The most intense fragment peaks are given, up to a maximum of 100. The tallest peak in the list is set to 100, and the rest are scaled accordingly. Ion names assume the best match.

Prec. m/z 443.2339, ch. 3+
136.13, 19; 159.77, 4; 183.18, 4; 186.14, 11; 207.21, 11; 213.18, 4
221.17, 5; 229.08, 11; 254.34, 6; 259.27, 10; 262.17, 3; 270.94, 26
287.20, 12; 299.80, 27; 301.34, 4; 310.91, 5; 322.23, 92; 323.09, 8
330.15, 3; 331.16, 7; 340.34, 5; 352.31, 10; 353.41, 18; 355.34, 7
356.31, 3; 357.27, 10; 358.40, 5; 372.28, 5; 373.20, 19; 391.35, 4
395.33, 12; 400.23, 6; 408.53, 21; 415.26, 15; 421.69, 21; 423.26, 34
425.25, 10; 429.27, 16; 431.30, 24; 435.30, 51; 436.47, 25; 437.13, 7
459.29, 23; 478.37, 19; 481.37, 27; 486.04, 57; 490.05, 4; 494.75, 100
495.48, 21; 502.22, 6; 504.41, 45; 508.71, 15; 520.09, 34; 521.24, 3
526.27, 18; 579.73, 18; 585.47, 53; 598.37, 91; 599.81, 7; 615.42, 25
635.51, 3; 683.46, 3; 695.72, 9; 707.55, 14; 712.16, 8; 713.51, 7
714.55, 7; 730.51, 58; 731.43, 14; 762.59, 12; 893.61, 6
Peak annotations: 136.13 is Imm-Y | 322.23 is y(2) | 357.27 is y(5)²⁺ | 373.20 is b(4) | 435.30 is y(3) | 478.37 is y(7)²⁺ | 494.75 is b(9)-H2O²⁺ | 502.22 is b(5) | 585.47 is y(9)²⁺ | 598.37 is y(4) | 615.42 is b(6) | 713.51 is y(5) | 730.51 is b(7) | 731.43 is b(7) isotope
Rank 1: GTLTEIDYLFR
Posterior probability: 0.99
Mods: none | Chemical formula: C61H94N14O19 | Theoretical neutral mass: 1326.6820 Da | Backbone bonds with an ion: 7 of 10 | Measured neutral mass: 1326.680 Da | Cleavage: one end was not made by the enzyme

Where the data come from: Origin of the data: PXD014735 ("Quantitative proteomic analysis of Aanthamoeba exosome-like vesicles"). The sample was sourced from Acanthamoeba castellanii. The protease used was trypsin. Acquisition: CID on LTQ Orbitrap. Low-resolution MS/MS; allow 0.5 m/z on fragment masses.